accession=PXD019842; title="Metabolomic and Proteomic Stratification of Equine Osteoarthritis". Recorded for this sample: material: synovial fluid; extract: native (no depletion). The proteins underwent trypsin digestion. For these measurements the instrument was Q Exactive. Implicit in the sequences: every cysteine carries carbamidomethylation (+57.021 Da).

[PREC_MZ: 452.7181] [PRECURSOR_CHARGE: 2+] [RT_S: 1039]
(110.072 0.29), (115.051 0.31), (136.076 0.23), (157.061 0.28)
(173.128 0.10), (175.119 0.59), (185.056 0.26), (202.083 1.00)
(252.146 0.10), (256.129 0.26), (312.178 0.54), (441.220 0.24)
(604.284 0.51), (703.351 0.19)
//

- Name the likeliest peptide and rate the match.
  SNVYEHR [very strong]

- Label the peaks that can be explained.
  immonium H = 110.072, immonium Y = 136.076, y1 = 175.119, b2-NH3 = 185.056, b2 = 202.083, y2 = 312.178, y3 = 441.220, y4 = 604.284, y5 = 703.351

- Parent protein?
  Fetuin B (FETUB, F6RRV1), residues 73 to 79.

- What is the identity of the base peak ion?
  What appears at m/z 202.083 is b2, namely the first 2 residues (SN), charge 1+.

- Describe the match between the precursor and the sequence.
  Error in ppm: +2.0 (calculated m/z 452.7172).

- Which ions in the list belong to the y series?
  y1, y2, y3, y4 and y5.